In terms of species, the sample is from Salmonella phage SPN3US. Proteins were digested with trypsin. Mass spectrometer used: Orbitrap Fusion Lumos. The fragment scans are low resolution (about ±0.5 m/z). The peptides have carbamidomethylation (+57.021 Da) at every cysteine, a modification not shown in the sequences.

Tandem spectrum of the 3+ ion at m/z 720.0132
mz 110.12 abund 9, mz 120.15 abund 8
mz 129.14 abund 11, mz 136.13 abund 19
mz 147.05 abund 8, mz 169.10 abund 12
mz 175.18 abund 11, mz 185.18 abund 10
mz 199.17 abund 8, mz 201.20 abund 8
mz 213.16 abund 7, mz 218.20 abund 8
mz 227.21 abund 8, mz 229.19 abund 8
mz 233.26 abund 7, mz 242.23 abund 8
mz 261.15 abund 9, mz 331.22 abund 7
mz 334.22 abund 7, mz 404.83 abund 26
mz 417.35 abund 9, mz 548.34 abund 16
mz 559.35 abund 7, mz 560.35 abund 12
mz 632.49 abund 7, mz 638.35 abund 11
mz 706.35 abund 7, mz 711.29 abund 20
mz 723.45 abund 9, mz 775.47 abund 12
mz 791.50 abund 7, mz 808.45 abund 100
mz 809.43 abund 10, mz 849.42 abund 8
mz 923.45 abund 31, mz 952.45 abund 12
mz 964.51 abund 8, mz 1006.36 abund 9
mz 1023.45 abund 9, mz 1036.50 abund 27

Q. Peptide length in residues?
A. Peptide length = 18 residues.

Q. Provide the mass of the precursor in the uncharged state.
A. The neutral mass is 2157.018 Da, from (m/z − 1.00728) × 3.

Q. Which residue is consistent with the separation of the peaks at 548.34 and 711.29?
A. A residue mass of 163.06, that of tyrosine (Y), matches the observed gap of 162.95.

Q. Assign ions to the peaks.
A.
175.18,y1 +R
417.35,y3 +LE
548.34,y4 +M
711.29,y5 +Y
808.45,y6 +P
404.83,y6++
923.45,y7 +D
1036.50,y8 +I
242.23,b2 +LQ
560.35,b5 +GNF
723.45,b6 +Y
952.45,b8 +ND
1023.45,b9 +A
559.35,y9-H2O++
706.35,b6-NH3
120.15,Imm-F
136.13,Imm-Y
809.43,y6 isotope

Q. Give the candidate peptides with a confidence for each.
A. LQGNFYNDAVIDPYMLER [99%]

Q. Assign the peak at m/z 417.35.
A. What appears at m/z 417.35 is y3, namely the last 3 residues (LER), charge 1+.

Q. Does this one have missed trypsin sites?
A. No missed sites.

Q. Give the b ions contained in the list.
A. b2, b5, b6, b8 and b9.

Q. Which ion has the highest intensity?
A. The peak at m/z 808.45 is assigned to y6, which represents the last 6 residues (PYMLER), charge 1+.